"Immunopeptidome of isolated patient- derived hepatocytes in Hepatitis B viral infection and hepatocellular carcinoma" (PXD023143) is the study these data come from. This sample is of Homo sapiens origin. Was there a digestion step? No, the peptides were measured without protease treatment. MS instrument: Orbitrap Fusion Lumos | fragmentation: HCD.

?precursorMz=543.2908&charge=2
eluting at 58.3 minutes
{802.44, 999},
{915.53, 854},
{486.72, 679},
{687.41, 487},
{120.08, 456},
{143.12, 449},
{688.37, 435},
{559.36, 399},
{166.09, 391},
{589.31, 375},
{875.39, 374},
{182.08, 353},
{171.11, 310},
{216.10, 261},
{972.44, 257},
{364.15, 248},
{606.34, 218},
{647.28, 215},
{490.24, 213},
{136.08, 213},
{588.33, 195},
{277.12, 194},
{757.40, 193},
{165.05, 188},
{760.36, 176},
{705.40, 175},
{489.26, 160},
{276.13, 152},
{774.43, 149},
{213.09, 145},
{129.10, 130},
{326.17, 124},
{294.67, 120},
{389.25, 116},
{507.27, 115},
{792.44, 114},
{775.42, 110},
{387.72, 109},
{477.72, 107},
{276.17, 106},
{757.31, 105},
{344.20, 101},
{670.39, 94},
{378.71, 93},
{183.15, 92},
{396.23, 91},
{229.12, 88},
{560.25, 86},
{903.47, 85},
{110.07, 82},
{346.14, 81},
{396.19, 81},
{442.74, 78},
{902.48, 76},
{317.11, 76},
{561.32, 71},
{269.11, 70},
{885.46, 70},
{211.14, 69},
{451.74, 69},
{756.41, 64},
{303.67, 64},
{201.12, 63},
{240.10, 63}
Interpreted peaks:
166.09: y1
507.27: b4
606.34: b5
303.67: b5(2+)
705.40: b6
792.44: b7
276.13: y2-18
277.12: y2-17
364.15: y3-17
240.10: b2-17
489.26: b4-18
490.24: b4-17
588.33: b5-18
589.31: b5-17
294.67: b5-18(2+)
688.37: b6-17
344.20: b6-18(2+)
774.43: b7-18
775.42: b7-17
387.72: b7-18(2+)
902.48: b8-18
903.47: b8-17
451.74: b8-18(2+)
110.07: imm. H
120.08: imm. F
ID: QQIHVVSQF - very high
Mods: none
Formula: C49H76N14O14
Precursor mass error: +0.5 ppm
Share of listed intensity explained: 34%
Backbone bonds with an ion: 5 of 8
Source protein: Vam6/Vps39-like protein (VPS39, Q96JC1)
Residues: 78-86
Protein's organism: Homo sapiens
Order taken from the database: Q1-H4
Likely co-fragmented peptide: LPDLSGPHSY (2+, m/z 543.27): y1 182.08, b2 211.14, y2 269.11, b3 326.17, y5 560.25, y6 647.28, y7 760.36, y8 875.39, y9 972.44